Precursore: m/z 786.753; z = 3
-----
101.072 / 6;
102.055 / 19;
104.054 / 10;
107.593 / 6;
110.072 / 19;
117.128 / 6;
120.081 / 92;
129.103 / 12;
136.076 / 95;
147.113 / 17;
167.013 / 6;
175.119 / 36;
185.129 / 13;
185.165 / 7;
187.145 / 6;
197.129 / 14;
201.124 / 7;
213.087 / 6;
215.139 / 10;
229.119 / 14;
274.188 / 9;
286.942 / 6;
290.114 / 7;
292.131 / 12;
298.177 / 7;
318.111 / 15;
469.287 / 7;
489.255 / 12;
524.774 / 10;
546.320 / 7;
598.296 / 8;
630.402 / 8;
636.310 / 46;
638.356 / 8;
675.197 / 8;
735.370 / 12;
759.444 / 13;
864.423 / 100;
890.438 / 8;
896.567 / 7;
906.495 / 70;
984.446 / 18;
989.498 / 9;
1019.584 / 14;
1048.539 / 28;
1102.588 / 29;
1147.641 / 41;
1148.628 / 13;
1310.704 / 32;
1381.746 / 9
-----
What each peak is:
- 175.119: y1+ +R
- 274.188: y2+ +V
- 630.402: y5+ +LDK
- 759.444: y6+ +E
- 906.495: y7+ +F
- 1019.584: y8+ +L
- 1147.641: y10+ +GA
- 1310.704: y11+ +Y
- 1381.746: y12+ +A
- 636.310: b6+
- 735.370: b7+ +V
- 864.423: b8+ +E
- 489.255: b9++ +I
- 1048.539: b10+ +A
- 524.774: b10++
- 1102.588: y20-NH3++
- 185.129: IA internal
- 201.124: DL-CO internal
- 229.119: DL internal
- 292.131: AYG internal
- 102.055: immonium E
- 110.072: immonium H
- 120.081: immonium F
- 136.076: immonium Y
Possible sequences:
- HGDLNVVEIAYGALFELDKVR | very high
PTMs: none
Calculated mass: 2357.2379 Da
Explained intensity: 76%
Protein: Intraflagellar transport protein 80 (Tb10.61.1560, Q388A9)
Position in protein: 639-659
Taxon: Trypanosoma brucei
Stretches of unproven order: H1-V6, G12-A13, L17-K19

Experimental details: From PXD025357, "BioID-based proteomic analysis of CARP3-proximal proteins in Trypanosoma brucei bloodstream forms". The sample under study is from Trypanosoma brucei. Sample details: material: cells; time: bloodstream form. enzyme=trypsin. Spectra from Q Exactive. The peak lists were processed by MaxQuant, which moves fragments of known charge to their 1+ m/z.